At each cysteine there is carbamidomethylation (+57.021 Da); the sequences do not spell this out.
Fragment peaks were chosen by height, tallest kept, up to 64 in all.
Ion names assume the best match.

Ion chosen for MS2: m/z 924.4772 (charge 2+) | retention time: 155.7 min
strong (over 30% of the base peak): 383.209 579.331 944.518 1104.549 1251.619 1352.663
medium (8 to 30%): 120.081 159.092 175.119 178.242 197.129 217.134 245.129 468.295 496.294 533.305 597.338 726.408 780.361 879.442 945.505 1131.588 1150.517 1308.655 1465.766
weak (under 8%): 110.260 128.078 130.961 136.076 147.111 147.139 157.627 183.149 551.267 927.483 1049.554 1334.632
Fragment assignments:
* 120.081 = imm F
* 159.092 = imm W
* 175.119 = y1
* 197.129 = b2
* 383.209 = b3
* 468.295 = a4
* 496.294 = b4
* 533.305 = y5
* 579.331 = b5-H2O
* 597.338 = b5
* 726.408 = b6-H2O
* 927.483 = y9-NH3
* 944.518 = y9
* 1104.549 = y10
* 1251.619 = y11
* 1352.663 = y12
* 1465.766 = y13
Assignment: [Delta:H(2)C(2)]-LGWLTFCPSNLGTTVR
Posterior probability: 0.85
Monoisotopic mass: 1846.9400 Da; Precursor error: -0.1 ppm; Protein: Probable arginine kinase F46H5.3 (F46H5.3, Q10454); Residues the ladder does not order: L1-G2, P8-L11, G12-V15

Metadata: Organism(s): Caenorhabditis elegans. Digestion enzyme: trypsin. Mass spectrometer: Orbitrap Fusion Lumos. Fragmentation method: HCD.